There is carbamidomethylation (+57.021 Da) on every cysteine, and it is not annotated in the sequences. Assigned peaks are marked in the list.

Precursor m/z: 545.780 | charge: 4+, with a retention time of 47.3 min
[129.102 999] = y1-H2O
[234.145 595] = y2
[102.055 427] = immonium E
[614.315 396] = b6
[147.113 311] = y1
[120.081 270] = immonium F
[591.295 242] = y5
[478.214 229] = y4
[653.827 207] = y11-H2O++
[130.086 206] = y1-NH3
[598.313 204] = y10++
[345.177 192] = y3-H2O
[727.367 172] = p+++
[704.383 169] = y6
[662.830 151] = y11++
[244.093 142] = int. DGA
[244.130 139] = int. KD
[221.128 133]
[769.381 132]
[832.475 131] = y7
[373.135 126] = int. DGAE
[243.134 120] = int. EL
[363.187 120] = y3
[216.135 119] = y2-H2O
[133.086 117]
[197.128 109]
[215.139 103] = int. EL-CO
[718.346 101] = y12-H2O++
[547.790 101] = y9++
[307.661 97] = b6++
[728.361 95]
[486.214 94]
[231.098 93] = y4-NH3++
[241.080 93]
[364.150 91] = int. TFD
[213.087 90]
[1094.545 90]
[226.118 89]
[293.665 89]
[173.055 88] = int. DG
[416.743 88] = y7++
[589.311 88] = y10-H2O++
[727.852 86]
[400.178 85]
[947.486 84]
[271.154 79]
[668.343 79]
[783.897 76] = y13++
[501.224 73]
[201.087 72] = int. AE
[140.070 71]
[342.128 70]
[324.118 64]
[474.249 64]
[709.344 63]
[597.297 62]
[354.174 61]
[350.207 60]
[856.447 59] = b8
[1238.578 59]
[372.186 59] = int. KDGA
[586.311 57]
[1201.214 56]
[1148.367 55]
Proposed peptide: LKDGAELEETFDKIIDESK
Reliability: near certain
PTMs: none
Calculated monoisotopic mass: 2179.0896 Da
Explained intensity: 74%
Backbone bonds with an ion: 11 of 18
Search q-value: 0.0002
Taxon: Salmo salar
Observed mass: 2179.091 Da

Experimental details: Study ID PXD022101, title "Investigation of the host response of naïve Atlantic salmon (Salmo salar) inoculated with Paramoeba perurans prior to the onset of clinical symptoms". Species sampled: Salmo salar. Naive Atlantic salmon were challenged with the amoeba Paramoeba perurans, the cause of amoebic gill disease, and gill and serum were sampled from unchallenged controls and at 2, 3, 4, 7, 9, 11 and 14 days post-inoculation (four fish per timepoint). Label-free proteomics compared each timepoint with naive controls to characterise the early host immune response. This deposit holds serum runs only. Conditions of this sample: material: blood serum. Protein cleavage by trypsin. The fragmentation method was HCD, and the measurements were made on Q Exactive.